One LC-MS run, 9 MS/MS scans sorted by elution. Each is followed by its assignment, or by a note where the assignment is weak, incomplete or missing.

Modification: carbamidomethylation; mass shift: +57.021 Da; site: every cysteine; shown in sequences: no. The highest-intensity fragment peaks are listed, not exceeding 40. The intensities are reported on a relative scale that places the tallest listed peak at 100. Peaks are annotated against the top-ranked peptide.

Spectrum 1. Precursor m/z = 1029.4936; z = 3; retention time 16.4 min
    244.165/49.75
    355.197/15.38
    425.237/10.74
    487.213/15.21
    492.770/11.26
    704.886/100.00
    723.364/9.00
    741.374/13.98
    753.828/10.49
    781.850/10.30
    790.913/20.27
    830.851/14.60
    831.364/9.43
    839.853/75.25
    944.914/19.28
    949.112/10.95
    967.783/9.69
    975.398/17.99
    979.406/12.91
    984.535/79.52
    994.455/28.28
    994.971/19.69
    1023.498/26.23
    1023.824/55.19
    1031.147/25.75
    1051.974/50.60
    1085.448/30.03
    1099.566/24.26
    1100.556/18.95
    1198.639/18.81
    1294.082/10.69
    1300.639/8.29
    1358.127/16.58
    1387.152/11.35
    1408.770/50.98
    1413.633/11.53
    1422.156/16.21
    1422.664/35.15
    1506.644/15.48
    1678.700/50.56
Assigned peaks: y12++ (704.89), y8 (984.54), b16++ (839.85), precursor-NH3+++ (1023.82), y12 (1408.77), b20++ (1051.97), b16 (1678.70), y2 (244.17), b26++ iso1 (1422.66), b19++ (994.46), precursor-H2O+++ (1023.50), y9 (1099.57), y14++ (790.91), b18++ (944.91), y10 (1198.64), y24++ (1358.13), b26++ (1422.16), b14 (1506.64), y3-H2O (355.20), b5 (487.21), b16-H2O++ (830.85), internal PEKEKE (741.37), b26-NH3++ (1413.63), y8++ (492.77), internal DPIV (425.24), b14++ (753.83), y26+++ (967.78), y23++ (1300.64)
Best hit: GKEGDSEKESEKSDGDPIVDPEKEKEPK - 90%

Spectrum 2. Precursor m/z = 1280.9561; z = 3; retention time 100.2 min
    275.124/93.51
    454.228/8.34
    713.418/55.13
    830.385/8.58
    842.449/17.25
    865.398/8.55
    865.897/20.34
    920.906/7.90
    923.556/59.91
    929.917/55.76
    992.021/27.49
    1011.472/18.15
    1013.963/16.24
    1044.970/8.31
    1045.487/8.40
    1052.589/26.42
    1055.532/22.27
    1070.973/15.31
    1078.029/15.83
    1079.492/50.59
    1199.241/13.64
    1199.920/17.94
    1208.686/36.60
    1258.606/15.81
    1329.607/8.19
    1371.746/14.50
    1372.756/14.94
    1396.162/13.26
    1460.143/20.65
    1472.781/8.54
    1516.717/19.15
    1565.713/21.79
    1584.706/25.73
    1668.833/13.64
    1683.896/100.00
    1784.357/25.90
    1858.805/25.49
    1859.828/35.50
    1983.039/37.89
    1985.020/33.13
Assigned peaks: y15 (1683.90), b2 (275.12), y8 (923.56), b18++ (929.92), y6 (713.42), b21++ (1079.49), y18 (1983.04), y11 (1208.69), y18++ (992.02), y9 (1052.59), b18 (1858.81), y15++ (842.45), b20++ (1013.96), b21-NH3++ (1070.97), y12 iso1 (1372.76), y12 (1371.75), b7 (830.39), b17++ (865.40), y13 (1472.78), internal PQEV (454.23), b12 (1329.61), b18-H2O++ (920.91)
Best hit: HHPSNKEEEGLANGSAAEPAMPNTYGVEPLPQEVLK - 90%

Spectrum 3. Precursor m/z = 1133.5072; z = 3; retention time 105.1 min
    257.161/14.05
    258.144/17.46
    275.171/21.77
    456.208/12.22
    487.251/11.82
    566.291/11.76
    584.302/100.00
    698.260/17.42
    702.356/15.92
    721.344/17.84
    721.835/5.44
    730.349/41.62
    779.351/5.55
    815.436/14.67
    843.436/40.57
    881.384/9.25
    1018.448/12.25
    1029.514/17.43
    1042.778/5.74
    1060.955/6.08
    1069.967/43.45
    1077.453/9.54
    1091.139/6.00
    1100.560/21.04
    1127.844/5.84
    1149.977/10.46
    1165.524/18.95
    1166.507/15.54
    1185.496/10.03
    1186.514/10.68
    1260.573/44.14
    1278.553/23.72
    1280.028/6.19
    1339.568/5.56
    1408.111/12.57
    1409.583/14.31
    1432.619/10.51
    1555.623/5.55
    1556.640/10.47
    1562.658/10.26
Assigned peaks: y5 (584.30), b11 (1260.57), y18++ (1069.97), b7 (730.35), b8 (843.44), y21++ (1278.55), y2 (275.17), b10 (1100.56), y9 (1165.52), y11++ (721.34), y2-NH3 (258.14), b9 (1029.51), a7 (702.36), a8 (815.44), y2-H2O (257.16), b24++ (1408.11), y8 (1018.45), y4 (487.25), y5-H2O (566.29), y19++ (1149.98), b27++ (1562.66), y20++ (1185.50), y7 (881.38), b19++ (1060.96), precursor-NH3+++ (1127.84), b23++ (1339.57)
Best hit: LGYTTGHIWACPPSEGDDYIFHCHPPDQK - 99%

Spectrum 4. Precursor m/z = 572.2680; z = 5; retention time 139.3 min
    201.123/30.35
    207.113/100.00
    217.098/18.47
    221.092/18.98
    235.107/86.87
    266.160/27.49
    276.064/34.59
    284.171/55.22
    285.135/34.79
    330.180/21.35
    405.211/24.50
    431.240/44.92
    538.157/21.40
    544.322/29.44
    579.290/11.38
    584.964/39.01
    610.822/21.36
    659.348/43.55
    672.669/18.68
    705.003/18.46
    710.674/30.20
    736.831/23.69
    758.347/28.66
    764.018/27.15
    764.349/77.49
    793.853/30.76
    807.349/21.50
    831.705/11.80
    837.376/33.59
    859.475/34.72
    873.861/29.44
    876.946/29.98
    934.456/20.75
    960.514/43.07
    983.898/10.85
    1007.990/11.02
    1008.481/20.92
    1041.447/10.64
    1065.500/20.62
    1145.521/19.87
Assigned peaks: a2 (207.11), b2 (235.11), y2 (284.17), y3 (431.24), y5 (659.35), y8 (960.51), y14+++ (584.96), internal FH (285.14), y7 (859.48), internal CD (276.06), y20+++ (837.38), internal SL (201.12), y17+++ (710.67), y14++ (876.95), y4 (544.32), y2-H2O (266.16), y18+++ (764.02), b4 (405.21), b13-H2O++ (807.35), internal CDFD (538.16), y5++ (330.18), y15++ (934.46), y17++ (1065.50), y18++ (1145.52), internal GY (221.09), b2-H2O (217.10), y16++ (1007.99), b17-H2O++ (1041.45)
Best hit: FSLGYCDFDLRPCHETTVDIFHK - 99%

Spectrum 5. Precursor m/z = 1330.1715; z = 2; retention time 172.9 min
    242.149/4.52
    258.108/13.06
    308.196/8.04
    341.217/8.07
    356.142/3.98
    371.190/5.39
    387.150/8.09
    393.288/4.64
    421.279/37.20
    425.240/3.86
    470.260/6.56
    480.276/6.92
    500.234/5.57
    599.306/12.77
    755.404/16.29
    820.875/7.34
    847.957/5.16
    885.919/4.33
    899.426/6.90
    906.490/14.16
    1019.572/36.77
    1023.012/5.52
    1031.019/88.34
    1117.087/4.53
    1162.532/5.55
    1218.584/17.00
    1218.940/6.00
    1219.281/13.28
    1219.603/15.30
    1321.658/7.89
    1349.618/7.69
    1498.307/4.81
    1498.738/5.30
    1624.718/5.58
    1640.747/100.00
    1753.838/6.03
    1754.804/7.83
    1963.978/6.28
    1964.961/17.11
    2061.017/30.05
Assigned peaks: y15 (1640.75), y19++ (1031.02), internal PPLL (421.28), b9 (1019.57), y19 (2061.02), y11 (1218.58), y6 (755.40), b8 (906.49), internal QE (258.11), b5 (599.31), internal QEE (387.15), b3 (341.22), internal PPL (308.20), precursor-NH3++ (1321.66), y12 (1349.62), y15++ (820.88), y4 (480.28), b4 (470.26), y18 (1963.98), y16 (1753.84), internal LQEE (500.23), internal LQE (371.19), internal LQ (242.15), internal EEP (356.14)
Best hit: VLQEEPPLLPGHMGFSGDFQSFVK - 90%

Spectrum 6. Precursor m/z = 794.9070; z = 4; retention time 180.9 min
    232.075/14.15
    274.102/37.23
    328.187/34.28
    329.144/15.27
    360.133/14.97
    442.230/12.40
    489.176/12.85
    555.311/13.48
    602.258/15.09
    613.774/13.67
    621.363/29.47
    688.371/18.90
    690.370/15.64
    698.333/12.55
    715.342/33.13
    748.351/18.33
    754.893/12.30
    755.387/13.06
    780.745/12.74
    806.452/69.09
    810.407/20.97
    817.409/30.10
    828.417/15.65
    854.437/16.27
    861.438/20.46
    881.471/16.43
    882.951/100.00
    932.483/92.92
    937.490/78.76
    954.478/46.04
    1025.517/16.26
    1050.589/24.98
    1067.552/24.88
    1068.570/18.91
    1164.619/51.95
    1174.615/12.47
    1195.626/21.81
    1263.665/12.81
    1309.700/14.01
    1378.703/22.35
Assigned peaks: y16++ (882.95), y17++ (932.48), y8 (954.48), b6 (715.34), y7 (817.41), y9 (1067.55), y10 (1195.63), b7-H2O (810.41), y6 (688.37), y15++ (854.44), y18++ (1025.52), b7 (828.42), y12++ (690.37), internal AQE (329.14), b5 (602.26), b3 (360.13), b2 (232.08), b4 (489.18), internal AQEL (442.23), y13++ (754.89)
Best hit: CAQELLLANNWVGAQEALQLHESLQGQR - 99%

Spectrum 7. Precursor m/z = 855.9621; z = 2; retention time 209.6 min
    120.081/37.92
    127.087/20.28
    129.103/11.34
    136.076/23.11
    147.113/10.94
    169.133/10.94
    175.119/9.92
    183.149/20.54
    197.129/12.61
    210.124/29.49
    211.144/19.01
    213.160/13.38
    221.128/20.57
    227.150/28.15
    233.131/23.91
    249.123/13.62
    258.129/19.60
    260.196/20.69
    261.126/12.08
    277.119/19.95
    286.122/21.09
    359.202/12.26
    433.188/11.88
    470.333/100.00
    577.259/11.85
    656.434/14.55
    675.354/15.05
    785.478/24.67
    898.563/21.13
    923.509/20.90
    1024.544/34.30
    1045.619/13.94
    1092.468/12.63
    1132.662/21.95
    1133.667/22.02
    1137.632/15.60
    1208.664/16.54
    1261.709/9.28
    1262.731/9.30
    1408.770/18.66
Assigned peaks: y4 (470.33), immonium F (120.08), y7 (785.48), y10 iso1 (1133.67), y10 (1132.66), y8 (898.56), b2-NH3 (286.12), y2 (260.20), internal PL-CO (183.15), internal FE (277.12), internal PL (211.14), y12 (1408.77), y6 (656.43), y9 (1045.62), internal FE-CO (249.12), internal VP (197.13), b3-NH3 (433.19), y1-H2O (129.10), y1 (147.11), internal VP-CO (169.13), y11 (1261.71)
Best hit: (carb)-KMFESFIESVPLLK - 99%

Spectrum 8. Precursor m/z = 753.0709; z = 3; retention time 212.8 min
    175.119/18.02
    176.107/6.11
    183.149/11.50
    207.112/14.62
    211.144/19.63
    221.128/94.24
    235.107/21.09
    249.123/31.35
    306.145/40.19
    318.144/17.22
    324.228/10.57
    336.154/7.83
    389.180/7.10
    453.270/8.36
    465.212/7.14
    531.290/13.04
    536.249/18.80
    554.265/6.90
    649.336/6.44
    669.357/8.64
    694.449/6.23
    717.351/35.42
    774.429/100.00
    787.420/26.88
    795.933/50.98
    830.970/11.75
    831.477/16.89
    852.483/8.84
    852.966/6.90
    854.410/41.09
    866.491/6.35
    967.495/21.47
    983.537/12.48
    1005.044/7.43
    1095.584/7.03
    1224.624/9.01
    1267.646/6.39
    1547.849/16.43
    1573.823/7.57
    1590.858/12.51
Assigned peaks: y13++ (774.43), y7 (854.41), internal SFA (306.15), y6 (717.35), y8 (967.50), y1 (175.12), y14++ iso1 (831.48), y13 (1547.85), y4 (531.29), y17++ (983.54), y14++ (830.97), internal IPL (324.23), y10 (1224.62), y11++ (669.36), internal PLIE (453.27), y9 (1095.58), y15++ (866.49), internal PLIEKL (694.45)
Best hit: (carb)-TFSFAIPLIEKLHGELQDR - 55%; or TFSFAIPLIEK(carb)LHGELQDR - 40%

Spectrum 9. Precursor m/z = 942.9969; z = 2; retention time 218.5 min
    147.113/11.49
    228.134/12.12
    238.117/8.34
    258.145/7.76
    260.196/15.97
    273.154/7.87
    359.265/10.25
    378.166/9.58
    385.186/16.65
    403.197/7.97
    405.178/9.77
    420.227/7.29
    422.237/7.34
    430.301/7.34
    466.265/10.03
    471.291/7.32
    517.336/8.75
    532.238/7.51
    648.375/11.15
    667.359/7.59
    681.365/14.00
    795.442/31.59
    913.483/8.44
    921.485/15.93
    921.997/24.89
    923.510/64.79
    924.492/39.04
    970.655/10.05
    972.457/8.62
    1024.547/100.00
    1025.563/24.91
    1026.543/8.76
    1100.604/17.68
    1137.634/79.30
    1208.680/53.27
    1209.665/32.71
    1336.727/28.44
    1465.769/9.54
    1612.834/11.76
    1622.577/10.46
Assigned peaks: y10 (1024.55), y11 (1137.63), y9 (923.51), y12 (1208.68), y7 (795.44), y13 (1336.73), y2 (260.20), y15 (1612.83), y1 (147.11), y6 (648.38), y3 (359.27), internal FEQ (405.18), internal TFE (378.17), y14 (1465.77), y5 (517.34), b3-NH3 (403.20), b2 (273.15), internal SAV (258.15), b4-NH3 (532.24), y4 (430.30), b3 (420.23)
Best hit: (carb)-KTFEQALTGAFMSAVIK - 99%

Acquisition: Taxonomy: Homo sapiens. The sample: strain: LoVo. Protease: trypsin. Fragmentation was carried out by HCD.